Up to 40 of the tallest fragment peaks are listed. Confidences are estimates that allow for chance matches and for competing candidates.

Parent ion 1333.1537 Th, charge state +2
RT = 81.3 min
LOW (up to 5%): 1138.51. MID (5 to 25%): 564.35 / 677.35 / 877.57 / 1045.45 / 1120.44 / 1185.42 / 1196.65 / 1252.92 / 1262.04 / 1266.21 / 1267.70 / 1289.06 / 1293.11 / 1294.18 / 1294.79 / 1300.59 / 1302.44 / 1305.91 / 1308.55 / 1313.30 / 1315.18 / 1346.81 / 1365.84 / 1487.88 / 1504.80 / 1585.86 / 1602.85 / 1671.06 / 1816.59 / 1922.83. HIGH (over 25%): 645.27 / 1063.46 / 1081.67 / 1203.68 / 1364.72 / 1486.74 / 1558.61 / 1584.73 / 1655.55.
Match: (+229.16)-AASADSTTEGT(+79.97)PADGFTVLSTK(+229.16)
How sure: strong
Close rivals: n/a
Modifications: a TMT 6/10/11-plex tag on the N-terminus, phosphorylation on T11 and a TMT 6/10/11-plex tag on K22
Error: -0.3 ppm
Intensity explained: 72%
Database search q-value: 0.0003
Species: Homo sapiens
Neutral mass: 2664.293 Da
Residues the ladder does not order: A1-D5, S6-E9, G15-F16, T17-V18, S20-K22
Fragment ions: 1203.68 -> b11-H3PO4, 1081.67 -> y8, 1364.72 -> y11, 1584.73 -> b14, 645.27 -> b5, 1063.46 -> b9, 1486.74 -> b14-H3PO4, 1300.59 -> b12-H3PO4, 1365.84 -> y11 isotope, 1504.80 -> y13-H3PO4, 1922.83 -> y17-H3PO4, 1196.65 -> y9, 564.35 -> y3, 1585.86 -> b14 isotope, 677.35 -> y4, 1267.70 -> y10, 1120.44 -> b10, 1602.85 -> y13, 1487.88 -> b14-H3PO4 isotope, 877.57 -> y6, 1045.45 -> b9-H2O, 1346.81 -> y11-H2O, 1138.51 -> y20-H2O^2+

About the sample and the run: The sample material stems from Homo sapiens. Sample details: strain: HEK293T; material: cells; extract: phosphopeptide enrichment (Fe-NTA); fraction: 5. Proteolytic enzyme: trypsin. For these measurements the instrument was Orbitrap Fusion Lumos and fragmentation was done by CID. MS2 resolution: low (0.5 m/z tolerance).